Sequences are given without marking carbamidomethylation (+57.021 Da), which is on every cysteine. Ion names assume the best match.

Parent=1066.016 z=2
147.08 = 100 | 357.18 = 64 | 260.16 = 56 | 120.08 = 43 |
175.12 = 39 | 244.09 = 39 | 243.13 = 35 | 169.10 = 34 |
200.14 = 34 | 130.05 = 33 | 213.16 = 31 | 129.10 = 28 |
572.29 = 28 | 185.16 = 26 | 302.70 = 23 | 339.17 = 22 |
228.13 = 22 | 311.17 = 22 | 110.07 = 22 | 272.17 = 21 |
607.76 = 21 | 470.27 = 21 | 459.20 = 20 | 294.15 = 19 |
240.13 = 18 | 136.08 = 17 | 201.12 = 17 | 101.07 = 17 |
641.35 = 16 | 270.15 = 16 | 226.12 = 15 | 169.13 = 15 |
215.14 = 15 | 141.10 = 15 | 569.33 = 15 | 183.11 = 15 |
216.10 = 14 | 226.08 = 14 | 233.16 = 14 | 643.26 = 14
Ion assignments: 147.08 (y1 +Q), 260.16 (y2 +L), 459.20 (b5), 572.29 (b6 +I), 130.05 (y1-NH3), 243.13 (y2-NH3), 357.18 (y3-NH3), 216.10 (internal GAS), 101.07 (imm(Q))
Best candidate: IGCAGICNGGGGASAIVIENLQ, probability 0.60

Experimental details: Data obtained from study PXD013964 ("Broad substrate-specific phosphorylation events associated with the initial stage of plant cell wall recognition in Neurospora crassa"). This sample is of Neurospora crassa origin. Digestion of the proteins employed trypsin. Data acquired on Q Exactive.